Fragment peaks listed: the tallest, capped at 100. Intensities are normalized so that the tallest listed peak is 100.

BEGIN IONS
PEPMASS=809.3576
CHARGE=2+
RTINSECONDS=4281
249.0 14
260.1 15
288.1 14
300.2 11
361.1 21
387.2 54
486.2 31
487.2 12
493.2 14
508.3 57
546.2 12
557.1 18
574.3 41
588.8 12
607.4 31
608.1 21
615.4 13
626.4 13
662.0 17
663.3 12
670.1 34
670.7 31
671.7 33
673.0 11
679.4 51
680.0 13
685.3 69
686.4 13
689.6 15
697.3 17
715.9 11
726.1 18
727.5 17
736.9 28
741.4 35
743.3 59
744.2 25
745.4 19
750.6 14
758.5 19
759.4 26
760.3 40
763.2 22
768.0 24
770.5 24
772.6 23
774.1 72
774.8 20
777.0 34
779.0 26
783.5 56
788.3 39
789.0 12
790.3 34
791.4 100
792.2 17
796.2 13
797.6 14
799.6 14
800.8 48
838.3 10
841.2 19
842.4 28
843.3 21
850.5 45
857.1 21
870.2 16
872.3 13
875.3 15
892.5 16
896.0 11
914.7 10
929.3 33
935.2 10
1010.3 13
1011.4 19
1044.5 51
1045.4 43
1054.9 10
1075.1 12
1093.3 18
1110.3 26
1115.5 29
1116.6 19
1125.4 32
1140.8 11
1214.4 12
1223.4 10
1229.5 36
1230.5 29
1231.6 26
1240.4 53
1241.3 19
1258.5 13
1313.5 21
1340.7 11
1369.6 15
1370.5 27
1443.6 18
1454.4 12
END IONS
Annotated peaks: 249.0 (b2), 260.1 (y2), 361.1 (y3), 493.2 (b4), 508.3 (y4), 607.4 (y5), 685.3 (y11^2+), 850.5 (y7), 1011.4 (b8), 1093.3 (b9-NH3), 1110.3 (b9), 1125.4 (y9), 1240.4 (y10), 1241.3 (y10 M+1), 1369.6 (y11)
Proposed sequence: TFEDDC(+57.02)DQVFTIK (0.99)
Molecular formula: C70H104N16O26S
Monoisotopic mass: 1616.7028 Da
Intensity explained: 18%
Bond coverage: 8 of 12
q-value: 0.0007
Residues the ladder does not order: T1-F2, D5-C6, D7-Q8, I12-K13

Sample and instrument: Derived from Pieris rapae rapae. Recorded for this sample: health: wild-caught adult male. Proteolysis: trypsin. Instrument and fragmentation method: Orbitrap Fusion Lumos, CID. The fragment scans are low resolution (about ±0.5 m/z).